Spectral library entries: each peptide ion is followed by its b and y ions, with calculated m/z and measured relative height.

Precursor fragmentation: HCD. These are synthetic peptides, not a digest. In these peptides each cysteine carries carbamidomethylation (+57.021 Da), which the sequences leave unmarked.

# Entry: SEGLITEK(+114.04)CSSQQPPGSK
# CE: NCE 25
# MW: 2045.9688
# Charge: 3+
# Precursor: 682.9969
147.113 3 y1; 217.082 45 b2; 234.145 2 y2; 243.140 2 y5(2+);
274.103 51 b3; 291.166 3 y3; 387.187 36 b4; 388.219 13 y4;
414.714 1 y8(2+); 485.272 100 y5; 500.271 15 b5; 538.245 4 y10(2+);
601.319 2 b6; 613.330 13 y6; 659.314 22 y11(2+); 717.830 3 b12(2+);
723.836 16 y12(2+); 730.362 1 b7; 741.389 7 y7; 774.360 91 y13(2+);
781.859 5 b13(2+); 828.421 12 y8; 830.902 91 y14(2+); 887.444 11 y15(2+);
907.423 8 b16(2+); 915.453 15 y9; 915.954 92 y16(2+); 972.500 3 b8;
980.476 2 y17(2+); 1075.484 15 y10; 1132.530 2 b9; 1219.562 2 b10;
1317.622 3 y11

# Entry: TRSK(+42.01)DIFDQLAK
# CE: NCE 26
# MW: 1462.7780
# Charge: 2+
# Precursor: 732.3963
147.113 44 y1; 218.150 54 y2; 258.156 4 b2; 331.234 17 y3;
459.293 52 y4; 503.254 19 b8(2+); 567.283 49 b9(2+); 574.320 6 y5;
623.825 24 b10(2+); 630.321 35 b5; 659.344 9 b11(2+); 743.405 29 b6;
834.472 39 y7; 890.473 23 b7; 1005.500 100 b8; 1133.559 68 b9;
1206.636 5 y10; 1246.643 62 b10; 1317.680 63 b11

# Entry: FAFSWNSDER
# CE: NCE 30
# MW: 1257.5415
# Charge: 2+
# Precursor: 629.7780
175.119 11 y1; 219.113 68 b2; 304.162 25 y2; 366.181 9 b3;
403.675 8 y6(2+); 419.188 5 y3; 447.191 2 y7(2+); 453.213 5 b4;
506.221 17 y4; 520.725 11 y8(2+); 620.263 47 y5; 806.343 66 y6;
893.375 100 y7; 1040.443 77 y8; 1111.480 18 y9

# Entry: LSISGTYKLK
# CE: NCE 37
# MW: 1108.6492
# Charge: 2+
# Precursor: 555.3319
147.113 16 y1; 201.123 53 b2; 260.197 11 y2; 314.207 1 b3;
355.216 1 y6(2+); 388.292 19 y3; 398.732 7 y7(2+); 401.239 2 b4;
455.274 3 y8(2+); 498.790 4 y9(2+); 551.355 12 y4; 652.403 7 y5;
709.424 28 y6; 796.456 100 y7; 850.467 8 b8; 909.540 22 y8;
996.572 25 y9

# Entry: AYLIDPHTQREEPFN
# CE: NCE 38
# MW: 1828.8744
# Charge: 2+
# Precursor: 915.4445
133.061 8 y1; 235.108 100 b2; 280.129 7 y2; 348.192 34 b3;
377.182 17 y3; 579.270 15 y9(2+); 627.797 7 y10(2+); 791.368 5 y6;
919.427 6 y7; 1020.474 19 y8; 1254.586 65 y10; 1369.613 8 y11

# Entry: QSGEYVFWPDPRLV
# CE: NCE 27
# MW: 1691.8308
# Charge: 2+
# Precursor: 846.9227
216.098 5 b2; 402.162 5 b4; 484.324 100 y4; 565.225 5 b5;
599.351 2 y5; 664.294 5 b6; 696.404 38 y6; 811.362 5 b7;
882.483 27 y7; 997.441 8 b8; 1029.552 33 y8; 1094.494 2 b9;
1128.620 12 y9; 1209.521 3 b10; 1291.683 7 y10; 1477.747 4 y12

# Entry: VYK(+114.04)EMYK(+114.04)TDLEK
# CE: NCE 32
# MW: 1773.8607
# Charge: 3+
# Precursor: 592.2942
147.113 44 y1; 263.139 17 b2; 276.155 26 y2; 389.239 32 y3;
424.230 8 y6(2+); 504.266 26 y4; 505.277 21 b3; 505.761 17 y7(2+);
571.282 5 y8(2+); 605.314 100 y5; 634.320 9 b4; 635.803 2 y9(2+);
636.308 3 b8(2+); 756.872 53 y10(2+); 765.360 11 b5; 838.403 30 y11(2+);
847.452 51 y6; 928.423 7 b6; 1010.515 38 y7; 1141.556 36 y8;
1270.598 36 y9; 1271.609 16 b8

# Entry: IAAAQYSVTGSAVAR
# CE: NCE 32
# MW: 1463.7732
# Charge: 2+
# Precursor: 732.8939
175.119 8 y1; 185.128 40 b2; 246.156 7 y2; 256.166 47 b3;
327.203 14 b4; 345.224 4 y3; 416.262 4 y4; 455.261 8 b5;
503.294 5 y5; 560.315 29 y6; 618.325 4 b6; 661.363 60 y7;
705.357 1 b7; 760.431 31 y8; 847.463 98 y9; 1010.527 100 y10;
1120.563 4 b12; 1138.585 42 y11; 1209.622 18 y12; 1280.659 13 y13;
1351.696 3 y14

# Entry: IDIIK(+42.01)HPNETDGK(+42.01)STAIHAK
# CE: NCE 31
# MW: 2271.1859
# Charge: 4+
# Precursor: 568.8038
147.113 18 y1; 218.150 15 y2; 229.118 57 b2; 320.692 4 y6(2+);
342.202 15 b3; 355.209 39 y3; 364.208 15 y7(2+); 449.261 4 y8(2+);
468.293 20 y4; 477.772 9 y9(2+); 504.255 3 y14(3+); 535.285 4 y10(2+);
539.330 34 y5; 640.378 44 y6; 644.338 5 y17(3+); 659.836 4 b11(2+);
682.032 5 y18(3+); 688.346 3 b12(2+); 720.375 4 y19(3+); 727.410 100 y7;
755.878 16 y14(2+); 762.451 3 b6; 824.408 12 y15(2+); 897.515 5 y8;
909.461 13 y16(2+); 954.537 11 y9; 966.003 13 y17(2+); 1069.564 10 y10;
1510.750 4 y14